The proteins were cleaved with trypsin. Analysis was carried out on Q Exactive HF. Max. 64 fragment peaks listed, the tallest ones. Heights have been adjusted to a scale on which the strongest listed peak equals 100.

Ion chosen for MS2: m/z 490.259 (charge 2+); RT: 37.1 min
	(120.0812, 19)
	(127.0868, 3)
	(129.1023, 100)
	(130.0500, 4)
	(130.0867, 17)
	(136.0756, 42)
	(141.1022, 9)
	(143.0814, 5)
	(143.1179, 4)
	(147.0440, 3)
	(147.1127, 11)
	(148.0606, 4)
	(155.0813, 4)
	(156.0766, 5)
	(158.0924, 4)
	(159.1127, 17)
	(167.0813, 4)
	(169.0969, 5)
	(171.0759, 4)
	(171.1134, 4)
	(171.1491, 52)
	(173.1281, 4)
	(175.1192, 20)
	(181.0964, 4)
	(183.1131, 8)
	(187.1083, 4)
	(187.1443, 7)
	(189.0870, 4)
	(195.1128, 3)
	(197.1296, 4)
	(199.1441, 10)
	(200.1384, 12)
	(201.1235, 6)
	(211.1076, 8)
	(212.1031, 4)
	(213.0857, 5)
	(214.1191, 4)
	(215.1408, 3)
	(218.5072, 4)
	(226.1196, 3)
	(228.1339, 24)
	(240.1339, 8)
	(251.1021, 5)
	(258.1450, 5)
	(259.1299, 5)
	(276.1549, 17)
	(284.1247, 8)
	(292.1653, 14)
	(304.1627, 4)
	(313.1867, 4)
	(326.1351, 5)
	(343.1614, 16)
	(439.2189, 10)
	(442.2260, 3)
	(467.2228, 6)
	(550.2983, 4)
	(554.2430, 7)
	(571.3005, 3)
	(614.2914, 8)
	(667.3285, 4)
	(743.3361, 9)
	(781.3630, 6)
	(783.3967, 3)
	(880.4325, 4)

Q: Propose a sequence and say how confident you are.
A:
1. VVNLDYKE (near certain)

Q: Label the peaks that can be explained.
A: y1-H2O 130.0500, immonium Y 136.0756, y1 148.0606, a2 171.1491, b2 199.1441, y2-H2O 258.1450, y2-NH3 259.1299, y2 276.1549, b3 313.1867, internal-NLD 343.1614, y3 439.2189, internal-VNLD 442.2260, y4 554.2430, y5 667.3285, y6 781.3630, y7 880.4325